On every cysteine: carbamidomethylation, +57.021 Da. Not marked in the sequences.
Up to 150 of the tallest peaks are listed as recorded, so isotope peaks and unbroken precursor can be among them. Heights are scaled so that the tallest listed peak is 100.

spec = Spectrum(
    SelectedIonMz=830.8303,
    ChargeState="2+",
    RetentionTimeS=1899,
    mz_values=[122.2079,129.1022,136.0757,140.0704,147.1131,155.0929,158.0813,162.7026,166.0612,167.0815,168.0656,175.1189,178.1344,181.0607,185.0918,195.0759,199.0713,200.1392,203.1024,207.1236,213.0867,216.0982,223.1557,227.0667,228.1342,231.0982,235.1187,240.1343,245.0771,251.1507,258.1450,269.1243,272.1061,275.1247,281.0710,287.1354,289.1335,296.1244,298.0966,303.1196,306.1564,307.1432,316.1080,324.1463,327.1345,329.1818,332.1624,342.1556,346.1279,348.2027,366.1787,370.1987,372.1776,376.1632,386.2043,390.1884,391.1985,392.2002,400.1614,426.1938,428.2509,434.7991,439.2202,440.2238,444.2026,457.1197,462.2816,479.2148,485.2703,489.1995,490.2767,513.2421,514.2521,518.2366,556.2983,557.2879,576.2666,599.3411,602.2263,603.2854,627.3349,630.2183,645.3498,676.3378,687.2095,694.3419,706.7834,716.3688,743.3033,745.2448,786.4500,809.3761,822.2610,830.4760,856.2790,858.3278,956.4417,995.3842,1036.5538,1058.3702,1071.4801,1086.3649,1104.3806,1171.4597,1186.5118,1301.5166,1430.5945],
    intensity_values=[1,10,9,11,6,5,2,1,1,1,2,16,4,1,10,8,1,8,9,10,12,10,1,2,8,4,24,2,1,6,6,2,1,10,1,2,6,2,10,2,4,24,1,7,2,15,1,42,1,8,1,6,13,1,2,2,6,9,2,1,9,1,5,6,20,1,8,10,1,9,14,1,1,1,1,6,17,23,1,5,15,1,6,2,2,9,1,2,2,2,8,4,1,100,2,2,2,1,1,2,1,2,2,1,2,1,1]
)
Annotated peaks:
mz,ion
129.1022,y1-H2O
147.1131,y1
203.1024,a2
213.0867,b2-H2O
231.0982,b2
289.1335,y2-H2O
307.1432,y2
426.1938,y3-H2O
444.2026,y3
557.2879,y4
687.2095,b6-H2O
694.3419,y5
706.7834,y11-H2O++
809.3761,y6
956.4417,y7
1071.4801,y8
1086.3649,b9-H2O
1104.3806,b9
1186.5118,y9
1301.5166,y10
Sequences that fit:
* ETEDDDFDHLHCK (confidence 0.99)
Modifications: only the fixed ones
Precursor error: -0.6 ppm
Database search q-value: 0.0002
Neutral mass: 1659.646 Da
Cleavage: one end was not made by the enzyme
Order taken from the database: E1-T2

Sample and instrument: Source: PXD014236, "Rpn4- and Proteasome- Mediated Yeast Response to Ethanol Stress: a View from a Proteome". Source organism: Saccharomyces cerevisiae. Sample details: medium: YPD. Peptides were generated by digestion with trypsin. For these measurements the instrument was Q Exactive HF.